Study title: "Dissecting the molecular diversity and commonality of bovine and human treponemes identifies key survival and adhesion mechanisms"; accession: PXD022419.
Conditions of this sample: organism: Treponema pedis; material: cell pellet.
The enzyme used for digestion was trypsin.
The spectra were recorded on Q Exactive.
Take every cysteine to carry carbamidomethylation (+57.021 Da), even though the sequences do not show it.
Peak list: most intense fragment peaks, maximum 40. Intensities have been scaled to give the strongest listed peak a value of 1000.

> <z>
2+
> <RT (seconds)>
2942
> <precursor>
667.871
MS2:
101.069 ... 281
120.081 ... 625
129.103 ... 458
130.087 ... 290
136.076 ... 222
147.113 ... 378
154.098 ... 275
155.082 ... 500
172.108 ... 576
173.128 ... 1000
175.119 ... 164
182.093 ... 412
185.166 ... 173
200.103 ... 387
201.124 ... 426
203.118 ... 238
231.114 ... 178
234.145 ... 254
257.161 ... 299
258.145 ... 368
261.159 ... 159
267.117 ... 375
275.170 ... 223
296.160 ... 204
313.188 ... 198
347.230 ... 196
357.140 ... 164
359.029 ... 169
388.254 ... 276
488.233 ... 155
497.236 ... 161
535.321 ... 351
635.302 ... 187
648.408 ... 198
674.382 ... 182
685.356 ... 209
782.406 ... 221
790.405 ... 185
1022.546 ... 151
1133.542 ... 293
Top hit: QALSDTALFLQK
Certainty: 0.99
Chemical formula: C60H99N15O19 | Calculated monoisotopic mass: 1333.7242 Da | Bond coverage: 7 of 11 | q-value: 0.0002 | Protein: Uncharacterized protein (TPE_1131, S5ZM22) | Residues: 75-86 | Neutral mass: 1333.727 Da | Order not fixed by the main ion series: Q1-A2, S4-A7
Annotation: {"a(1)": 101.07, "immonium F": 120.08, "y(1)-H2O": 129.10, "y(1)-NH3": 130.09, "y(1)": 147.11, "a(2)": 172.11, "internal LS-CO": 173.13, "b(2)-H2O": 182.09, "b(2)": 200.10, "internal LS": 201.12, "y(2)-H2O": 257.16, "y(2)-NH3": 258.15, "internal LF": 261.16, "y(2)": 275.17, "b(3)-NH3": 296.16, "b(3)": 313.19, "y(3)": 388.25, "b(5)-H2O": 497.24, "y(4)": 535.32, "y(5)": 648.41, "b(8)-H2O": 782.41, "y(9)": 1022.55}